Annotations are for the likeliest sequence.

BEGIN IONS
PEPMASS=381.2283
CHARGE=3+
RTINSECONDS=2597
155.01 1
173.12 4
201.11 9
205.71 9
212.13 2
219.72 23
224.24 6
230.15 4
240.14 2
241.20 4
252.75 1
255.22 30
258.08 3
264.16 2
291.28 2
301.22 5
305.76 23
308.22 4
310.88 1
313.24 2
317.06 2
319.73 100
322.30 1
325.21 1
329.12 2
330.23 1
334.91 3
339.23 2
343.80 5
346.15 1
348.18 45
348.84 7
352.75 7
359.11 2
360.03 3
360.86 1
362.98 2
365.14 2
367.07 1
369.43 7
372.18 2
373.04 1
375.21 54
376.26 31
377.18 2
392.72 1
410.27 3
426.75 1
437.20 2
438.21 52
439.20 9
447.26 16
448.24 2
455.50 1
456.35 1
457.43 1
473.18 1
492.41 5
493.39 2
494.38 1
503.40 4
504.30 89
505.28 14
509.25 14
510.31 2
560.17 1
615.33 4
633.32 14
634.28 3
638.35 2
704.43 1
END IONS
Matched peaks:
376.26  y1
447.26  y2
504.30  y3
633.32  y4
352.75  y5^2
301.22  b1
438.21  b2
219.72  b2^2
509.25  b3
255.22  b3^2
319.73  b4^2
348.18  b5^2
615.33  y4-18
410.27  a2
375.21  prec-18^3
377.18  y1 iso1
439.20  b2 iso1
448.24  y2 iso1
505.28  y3 iso1
510.31  b3 iso1
634.28  y4 iso1
Assignment: (tmt)-AHAEGAK(tmt)
Chance of being right: 99%
Formula: C44[13C]8H86N12[15N]2O14
Monoisotopic mass: 1140.6657 Da
Precursor error: -2.3 ppm
Intensity explained: 77%
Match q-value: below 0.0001
Protein: 2-aminomuconic semialdehyde dehydrogenase (Aldh8a1, D3ZXY4)
Protein positions: 345-351
Organism: Rattus norvegicus
Neutral mass: 1140.663 Da

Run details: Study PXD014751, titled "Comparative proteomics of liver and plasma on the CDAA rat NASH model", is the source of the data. Derived from Rattus norvegicus. Conditions of this sample: strain: Han Wistar (RjHan:WI); time: 12 weeks on diet; diet: CDAA and CSAA animals mixed in one TMT plex. The protease used was trypsin. The mass spectrometer used was Orbitrap Fusion Lumos, with CID as the fragmentation method. Low-resolution MS/MS; allow 0.5 m/z on fragment masses.